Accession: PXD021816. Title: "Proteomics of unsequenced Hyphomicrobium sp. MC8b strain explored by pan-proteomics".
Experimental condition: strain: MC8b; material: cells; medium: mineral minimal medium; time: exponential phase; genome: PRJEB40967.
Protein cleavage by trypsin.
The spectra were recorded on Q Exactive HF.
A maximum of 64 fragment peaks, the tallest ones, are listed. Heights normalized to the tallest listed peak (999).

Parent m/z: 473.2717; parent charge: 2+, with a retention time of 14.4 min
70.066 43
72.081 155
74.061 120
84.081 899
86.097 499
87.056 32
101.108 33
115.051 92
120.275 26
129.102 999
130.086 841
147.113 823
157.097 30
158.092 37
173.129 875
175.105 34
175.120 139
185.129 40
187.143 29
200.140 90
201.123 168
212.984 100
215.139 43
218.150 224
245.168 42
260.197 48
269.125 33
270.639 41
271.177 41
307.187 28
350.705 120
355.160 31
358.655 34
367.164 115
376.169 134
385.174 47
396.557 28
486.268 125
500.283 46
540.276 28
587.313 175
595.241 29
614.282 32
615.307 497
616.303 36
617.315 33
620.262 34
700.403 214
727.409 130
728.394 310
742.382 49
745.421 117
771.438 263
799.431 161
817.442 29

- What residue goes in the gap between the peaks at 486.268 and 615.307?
  The separation is 129.039, consistent with glutamate (E) at residue mass 129.043.

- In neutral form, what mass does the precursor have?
  Multiplying (m/z − 1.00728) by 2 gives a neutral mass of 944.529 Da.

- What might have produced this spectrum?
  1. SLEREIAK: probable

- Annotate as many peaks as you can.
  129.102 (y1-H2O), 84.081 (imm. K-NH3), 173.129 (a2), 130.086 (y1-NH3), 147.113 (y1), 86.097 (imm. L/I), 615.307 (b5), 728.394 (b6), 771.438 (a7), 218.150 (y2), 700.403 (a6), 587.313 (a5), 201.123 (b2), 799.431 (b7), 727.409 (y6-H2O), 486.268 (b4), 745.421 (y6), 200.140 (y2-H2O), 185.129 (internal-IA), 101.108 (imm. K)

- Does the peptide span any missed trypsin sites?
  Missed sites: 1, after R4.